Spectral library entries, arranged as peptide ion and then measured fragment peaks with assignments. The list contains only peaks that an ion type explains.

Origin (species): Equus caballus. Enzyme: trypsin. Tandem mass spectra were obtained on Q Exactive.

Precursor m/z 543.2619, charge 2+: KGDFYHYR
```text
136.076 ... 439 (Imm-Y)
158.093 ... 190 (y1-NH3+)
168.113 ... 110 (b2-H2O+)
175.119 ... 999 (y1+)
284.125 ... 74 (b3-NH3+)
301.130 ... 226 (int. YH)
301.150 ... 125 (b3+)
338.182 ... 333 (y2+)
458.215 ... 179 (y3-NH3+)
475.241 ... 432 (y3+)
638.305 ... 315 (y4+)
785.373 ... 719 (y5+)
900.406 ... 210 (y6+)
957.423 ... 833 (y7+)
```
Confidence: very strong, 99%

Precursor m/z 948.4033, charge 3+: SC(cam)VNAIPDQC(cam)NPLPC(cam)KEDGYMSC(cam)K
```text
130.086 ... 156 (y1-NH3+)
133.043 ... 145 (Imm-C(cam))
136.076 ... 133 (Imm-Y)
147.113 ... 289 (y1+)
220.075 ... 169 (a2+)
248.070 ... 999 (b2+)
285.156 ... 453 (int. VNA)
299.171 ... 200 (int. NAI)
307.143 ... 348 (y2+)
341.145 ... 396 (int. PDQ)
347.138 ... 188 (b3+)
394.176 ... 459 (y3+)
461.181 ... 135 (b4+)
501.176 ... 205 (int. PDQC(cam))
514.208 ... 161 (b5-H2O+)
515.190 ... 153 (b5-NH3+)
525.216 ... 273 (y4+)
532.218 ... 720 (b5+)
615.219 ... 351 (int. PDQC(cam)N)
712.272 ... 128 (int. PDQC(cam)NP)
745.302 ... 423 (y6+)
860.328 ... 128 (y7+)
989.372 ... 136 (y8+)
1374.549 ... 757 (y11+)
1584.685 ... 271 (y13+)
```
Confidence: very strong, 99%

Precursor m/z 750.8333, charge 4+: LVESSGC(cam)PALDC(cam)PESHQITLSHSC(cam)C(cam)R
```text
133.043 ... 263 (Imm-C(cam))
141.102 ... 158 (int. PA-CO)
145.061 ... 33 (int. SG)
169.097 ... 244 (int. PA)
175.071 ... 54 (int. SS)
175.119 ... 71 (y1+)
185.165 ... 999 (a2+)
190.065 ... 45 (int. GC(cam)-CO)
199.071 ... 73 (int. ES-H2O)
201.124 ... 48 (int. LS)
213.160 ... 431 (b2+)
217.082 ... 37 (int. ES)
218.060 ... 60 (int. GC(cam))
225.098 ... 42 (int. SH)
229.118 ... 72 (int. VE)
276.065 ... 40 (int. DC(cam))
282.181 ... 65 (int. PAL)
305.092 ... 63 (int. SGC(cam))
329.128 ... 70 (int. C(cam)PA)
342.202 ... 62 (b3+)
392.124 ... 36 (int. SSGC(cam))
397.209 ... 151 (int. PALD)
495.181 ... 45 (y3+)
557.239 ... 62 (int. PALDC(cam))
579.253 ... 40 (int. PESHQ)
582.213 ... 182 (y4+)
692.335 ... 39 (int. PESHQI)
719.272 ... 147 (y5+)
806.303 ... 217 (y6+)
919.389 ... 111 (y7+)
1020.435 ... 293 (y8+)
1133.522 ... 161 (y9+)
1261.576 ... 107 (y10+)
1398.634 ... 41 (y11+)
1485.664 ... 34 (y12+)
1711.766 ... 119 (y14+)
1871.792 ... 96 (y15+)
1986.822 ... 54 (y16+)
2099.908 ... 51 (y17+)
2170.938 ... 37 (y18+)
```
Confidence: very strong, 99%

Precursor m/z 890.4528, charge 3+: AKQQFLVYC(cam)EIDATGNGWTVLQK
```text
130.086 ... 261 (y1-NH3+)
133.043 ... 274 (Imm-C(cam))
136.076 ... 999 (Imm-Y)
147.113 ... 376 (y1+)
159.092 ... 250 (Imm-W)
173.129 ... 145 (int. TV-CO)
200.140 ... 185 (b2+)
201.124 ... 218 (int. TV)
215.139 ... 472 (int. EI-CO)
225.124 ... 337 (int. EI-H2O)
229.119 ... 138 (int. ID)
235.145 ... 116 (int. VY-CO)
242.150 ... 329 (int. LQ)
243.134 ... 342 (int. EI)
257.124 ... 191 (int. QQ)
257.161 ... 250 (y2-H2O+)
258.145 ... 385 (y2-NH3+)
261.161 ... 170 (int. FL)
262.086 ... 178 (int. C(cam)E-CO)
263.139 ... 107 (int. VY)
275.172 ... 388 (y2+)
290.080 ... 483 (int. C(cam)E)
324.102 ... 379 (int. YC(cam))
328.199 ... 142 (b3+)
388.255 ... 698 (y3+)
403.165 ... 192 (int. C(cam)EI)
404.193 ... 117 (int. QQF)
453.144 ... 322 (int. YC(cam)E)
487.324 ... 281 (y4+)
518.193 ... 146 (int. C(cam)EID)
588.371 ... 369 (y5+)
603.326 ... 110 (b5+)
699.382 ... 108 (b6-NH3+)
716.411 ... 153 (b6+)
798.452 ... 140 (b7-NH3+)
815.479 ... 380 (b7+)
831.472 ... 236 (y7+)
945.514 ... 113 (y8+)
978.539 ... 121 (b8+)
1002.536 ... 335 (y9+)
1103.585 ... 251 (y10+)
1174.620 ... 141 (y11+)
1289.648 ... 237 (y12+)
```
Confidence: very strong, 99%

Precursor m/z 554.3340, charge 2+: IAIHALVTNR
```text
157.134 ... 288 (a2+)
158.093 ... 133 (y1-NH3+)
175.119 ... 456 (y1+)
181.109 ... 165 (int. HA-CO)
185.129 ... 389 (b2+)
209.104 ... 445 (int. HA)
223.156 ... 257 (int. IH-CO)
251.150 ... 438 (int. IH)
322.187 ... 259 (int. AIH)
390.209 ... 137 (y3+)
421.255 ... 199 (int. HALV)
489.278 ... 215 (y4+)
506.309 ... 95 (b5+)
602.363 ... 479 (y5+)
673.400 ... 999 (y6+)
810.459 ... 448 (y7+)
```
Confidence: very strong, 99%

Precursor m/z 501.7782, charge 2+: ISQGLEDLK
```text
130.086 ... 627 (y1-NH3+)
147.113 ... 963 (y1+)
173.129 ... 838 (a2+)
183.113 ... 204 (b2-H2O+)
201.123 ... 581 (b2+)
242.186 ... 186 (y2-H2O+)
260.197 ... 999 (y2+)
273.119 ... 155 (int. SQG)
358.160 ... 147 (int. LED)
375.224 ... 361 (y3+)
415.182 ... 212 (int. GLED)
428.214 ... 200 (int. QGLE)
486.256 ... 214 (y4-H2O+)
504.266 ... 197 (y4+)
674.373 ... 625 (y6+)
785.405 ... 235 (y7-NH3+)
889.466 ... 461 (y8+)
```
Confidence: very strong, 99%